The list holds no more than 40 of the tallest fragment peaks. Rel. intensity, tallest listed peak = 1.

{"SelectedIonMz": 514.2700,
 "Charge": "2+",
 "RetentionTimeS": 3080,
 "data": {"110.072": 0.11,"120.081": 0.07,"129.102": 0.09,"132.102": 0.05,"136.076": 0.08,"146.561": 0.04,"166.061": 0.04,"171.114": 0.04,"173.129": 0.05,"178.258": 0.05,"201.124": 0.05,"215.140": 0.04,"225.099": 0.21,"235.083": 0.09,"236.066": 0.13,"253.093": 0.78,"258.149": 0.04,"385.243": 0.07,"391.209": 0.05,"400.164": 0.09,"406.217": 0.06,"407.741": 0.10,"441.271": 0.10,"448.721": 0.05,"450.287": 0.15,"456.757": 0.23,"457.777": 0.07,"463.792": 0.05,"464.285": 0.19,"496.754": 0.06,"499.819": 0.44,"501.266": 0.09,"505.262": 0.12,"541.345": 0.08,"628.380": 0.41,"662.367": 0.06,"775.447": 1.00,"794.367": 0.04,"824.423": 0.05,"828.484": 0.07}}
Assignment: DHFSRPVGL (confidence 99%)
Mods: none | Monoisotopic mass: 1026.5247 Da | Precursor mass error: +0.7 ppm | Share of listed intensity explained: 62% | Residues the ladder does not order: P6-G8
Fragment ions: 110.072 imm(H), 120.081 imm(F), 132.102 y1+, 171.114 y2-H2O+, 225.099 a2+, 235.083 b2-H2O+, 253.093 b2+, 385.243 y4+, 391.209 int. FSR, 400.164 b3+, 448.721 b8++, 456.757 y8++, 505.262 precursor-H2O++, 541.345 y5+, 628.380 y6+, 775.447 y7+

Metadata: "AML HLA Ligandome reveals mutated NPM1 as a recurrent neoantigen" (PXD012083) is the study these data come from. Species: Homo sapiens. Protease treatment was omitted before the peptides were measured. Fragmentation type: HCD.